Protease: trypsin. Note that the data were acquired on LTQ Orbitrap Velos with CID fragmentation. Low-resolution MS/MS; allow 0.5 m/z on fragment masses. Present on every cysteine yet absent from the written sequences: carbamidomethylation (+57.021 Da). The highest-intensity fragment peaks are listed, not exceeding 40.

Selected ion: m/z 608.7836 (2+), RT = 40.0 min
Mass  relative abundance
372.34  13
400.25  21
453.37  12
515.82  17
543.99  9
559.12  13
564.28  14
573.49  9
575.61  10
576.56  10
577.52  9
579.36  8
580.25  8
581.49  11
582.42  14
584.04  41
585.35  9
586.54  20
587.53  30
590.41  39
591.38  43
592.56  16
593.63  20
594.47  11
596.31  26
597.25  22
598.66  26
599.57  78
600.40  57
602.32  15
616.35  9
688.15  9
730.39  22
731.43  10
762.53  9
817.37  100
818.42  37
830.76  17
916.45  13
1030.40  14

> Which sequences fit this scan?
1) VSNVSNYYDR, 0.99

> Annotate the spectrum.
372.34 -> a4 | 400.25 -> b4 | 453.37 -> y3 | 515.82 -> y8²⁺ | 599.57 -> precursor-H2O²⁺ | 616.35 -> y4 | 730.39 -> y5 | 731.43 -> y5 isotope | 817.37 -> y6 | 818.42 -> y6 isotope | 916.45 -> y7 | 1030.40 -> y8

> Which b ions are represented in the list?
b4.